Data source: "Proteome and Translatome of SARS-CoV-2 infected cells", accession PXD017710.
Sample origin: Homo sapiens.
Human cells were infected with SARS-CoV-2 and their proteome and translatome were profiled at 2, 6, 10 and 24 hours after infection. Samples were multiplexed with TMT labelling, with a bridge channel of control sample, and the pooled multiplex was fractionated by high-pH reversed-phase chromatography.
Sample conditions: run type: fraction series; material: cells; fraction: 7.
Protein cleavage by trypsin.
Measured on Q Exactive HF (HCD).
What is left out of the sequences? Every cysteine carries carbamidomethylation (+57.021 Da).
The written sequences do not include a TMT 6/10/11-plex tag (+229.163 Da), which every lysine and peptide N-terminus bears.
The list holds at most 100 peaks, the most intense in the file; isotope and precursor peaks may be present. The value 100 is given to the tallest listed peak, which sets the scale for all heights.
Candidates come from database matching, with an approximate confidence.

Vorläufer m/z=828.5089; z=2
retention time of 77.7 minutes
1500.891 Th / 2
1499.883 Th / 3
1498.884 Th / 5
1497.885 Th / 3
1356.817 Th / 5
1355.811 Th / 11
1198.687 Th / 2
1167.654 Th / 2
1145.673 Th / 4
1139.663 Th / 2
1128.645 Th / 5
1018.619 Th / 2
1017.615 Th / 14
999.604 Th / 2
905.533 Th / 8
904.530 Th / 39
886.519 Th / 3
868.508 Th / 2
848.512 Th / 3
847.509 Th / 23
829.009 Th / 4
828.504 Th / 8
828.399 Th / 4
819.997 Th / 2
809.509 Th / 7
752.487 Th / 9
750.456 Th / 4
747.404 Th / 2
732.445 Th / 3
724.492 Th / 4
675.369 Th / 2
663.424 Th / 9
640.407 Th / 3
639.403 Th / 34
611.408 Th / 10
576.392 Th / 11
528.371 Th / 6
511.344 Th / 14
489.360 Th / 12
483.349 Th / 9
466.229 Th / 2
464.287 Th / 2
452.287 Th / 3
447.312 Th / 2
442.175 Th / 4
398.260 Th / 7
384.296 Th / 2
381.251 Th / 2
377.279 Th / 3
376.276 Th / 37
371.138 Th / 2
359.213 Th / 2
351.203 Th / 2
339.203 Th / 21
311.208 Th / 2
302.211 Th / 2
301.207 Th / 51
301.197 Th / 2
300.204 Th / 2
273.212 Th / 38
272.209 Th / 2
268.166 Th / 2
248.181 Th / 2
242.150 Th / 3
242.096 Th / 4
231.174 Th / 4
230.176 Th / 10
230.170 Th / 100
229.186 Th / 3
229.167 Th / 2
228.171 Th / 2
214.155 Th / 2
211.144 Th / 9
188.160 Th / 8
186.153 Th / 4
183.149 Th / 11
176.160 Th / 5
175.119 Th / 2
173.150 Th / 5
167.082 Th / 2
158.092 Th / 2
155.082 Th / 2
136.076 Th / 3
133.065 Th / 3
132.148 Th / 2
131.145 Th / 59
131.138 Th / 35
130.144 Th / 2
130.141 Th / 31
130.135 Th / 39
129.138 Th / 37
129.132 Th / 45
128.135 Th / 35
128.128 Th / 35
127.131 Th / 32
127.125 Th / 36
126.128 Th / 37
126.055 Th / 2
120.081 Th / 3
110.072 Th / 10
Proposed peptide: APLQLGPSSSIK
Certainty: 99%
Modified residues: only the fixed ones; Theoretical neutral mass: 1655.0024 Da; Precursor mass error: +0.5 ppm; Explained intensity: 88%; Cleavages seen: 11 of 11; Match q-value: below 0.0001; Protein: Unconventional myosin-XVB (MYO15B, Q96JP2); Measured neutral mass: 1655.003 Da
Identified fragments: {"376.276": "y(1)", "489.360": "y(2)", "576.392": "y(3)", "663.424": "y(4)", "750.456": "y(5)", "847.509": "y(6)", "904.530": "y(7)", "1017.615": "y(8)", "1145.673": "y(9)", "1355.811": "y(11)", "301.207": "b(1)", "398.260": "b(2)", "511.344": "b(3)", "639.403": "b(4)", "752.487": "b(5)", "809.509": "b(6)", "1167.654": "b(10)", "732.445": "y(5)-H2O", "886.519": "y(7)-H2O", "999.604": "y(8)-H2O", "1128.645": "y(9)-NH3", "273.212": "a(1)", "483.349": "a(3)", "611.408": "a(4)", "724.492": "a(5)", "1139.663": "a(10)", "819.997": "precursor-NH3++", "828.504": "precursor++", "155.082": "int(GP)", "183.149": "int(PL-CO)", "211.144": "int(PL)", "214.155": "int(LQ-CO)", "242.150": "int(LQ)", "268.166": "int(LGP)", "339.203": "int(PLQ)", "452.287": "int(PLQL)", "230.170": "cleaved tag", "126.128": "tag reporter", "127.125": "tag reporter", "127.131": "tag reporter", "128.128": "tag reporter", "128.135": "tag reporter", "129.132": "tag reporter", "129.138": "tag reporter", "130.135": "tag reporter", "130.141": "tag reporter", "130.144": "tag reporter", "131.138": "tag reporter", "131.145": "tag reporter", "132.148": "tag reporter isotope", "231.174": "cleaved tag isotope", "302.211": "b(1) isotope", "377.279": "y(1) isotope", "640.407": "b(4) isotope", "829.009": "precursor++ isotope", "848.512": "y(6) isotope", "905.533": "y(7) isotope", "1018.619": "y(8) isotope", "1356.817": "y(11) isotope"}